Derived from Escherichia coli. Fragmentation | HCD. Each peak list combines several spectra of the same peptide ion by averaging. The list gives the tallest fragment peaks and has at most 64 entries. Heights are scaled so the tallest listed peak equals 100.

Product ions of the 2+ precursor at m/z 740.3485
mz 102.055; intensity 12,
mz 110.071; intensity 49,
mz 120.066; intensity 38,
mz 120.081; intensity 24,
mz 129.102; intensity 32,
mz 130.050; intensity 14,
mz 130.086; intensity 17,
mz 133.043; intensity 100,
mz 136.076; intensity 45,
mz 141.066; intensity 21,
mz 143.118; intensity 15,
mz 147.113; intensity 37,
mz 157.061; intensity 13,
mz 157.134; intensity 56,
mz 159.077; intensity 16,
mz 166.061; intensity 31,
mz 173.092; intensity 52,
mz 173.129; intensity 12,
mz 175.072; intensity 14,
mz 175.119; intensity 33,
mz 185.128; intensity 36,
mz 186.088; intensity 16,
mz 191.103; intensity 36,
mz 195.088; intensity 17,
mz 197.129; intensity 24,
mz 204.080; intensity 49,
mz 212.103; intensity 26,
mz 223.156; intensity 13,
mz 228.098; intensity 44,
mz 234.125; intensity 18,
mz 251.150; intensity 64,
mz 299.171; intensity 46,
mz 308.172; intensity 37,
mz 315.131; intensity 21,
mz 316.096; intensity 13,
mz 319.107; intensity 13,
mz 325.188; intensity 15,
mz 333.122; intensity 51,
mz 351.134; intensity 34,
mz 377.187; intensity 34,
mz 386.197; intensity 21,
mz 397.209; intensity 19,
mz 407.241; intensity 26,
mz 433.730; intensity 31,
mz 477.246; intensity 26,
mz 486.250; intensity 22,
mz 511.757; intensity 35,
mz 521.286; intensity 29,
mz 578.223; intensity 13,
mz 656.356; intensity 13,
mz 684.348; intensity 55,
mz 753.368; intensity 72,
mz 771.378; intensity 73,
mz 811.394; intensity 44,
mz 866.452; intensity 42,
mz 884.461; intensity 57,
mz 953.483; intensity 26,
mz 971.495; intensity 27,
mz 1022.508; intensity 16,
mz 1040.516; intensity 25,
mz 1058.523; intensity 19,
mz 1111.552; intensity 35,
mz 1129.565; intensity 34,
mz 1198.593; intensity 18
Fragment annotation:
120.066: y1 +T
191.103: y2 +A
351.134: y3 +C(cam)
251.150: b2 +IH
308.172: b3 +G
407.241: b4 +V
521.286: b5 +N
684.348: b6 +Y
771.378: b7 +S
386.197: b7++
884.461: b8 +I
971.495: b9 +S
486.250: b9++
1058.523: b10 +S
1129.565: b11 +A
102.055: y1-H2O
173.092: y2-H2O
333.122: y3-H2O
578.223: y6-H2O
753.368: b7-H2O
377.187: b7-H2O++
866.452: b8-H2O
433.730: b8-H2O++
953.483: b9-H2O
477.246: b9-H2O++
1040.516: b10-H2O
1111.552: b11-H2O
223.156: a2
656.356: a6
141.066: internal SA-H2O
157.061: internal SS-H2O
159.077: internal SA
175.072: internal SS
195.088: internal HG
319.107: internal SAC(cam)
110.071: imm(H)
133.043: imm(C(cam))
136.076: imm(Y)
Peptide call: IHGVNYSISSAC(cam)AT
How sure: 99%
Elemental formula: C62H98N18O22S
Explained intensity: 65%
Species: Escherichia coli
Residues whose order the peaks leave open: I1-H2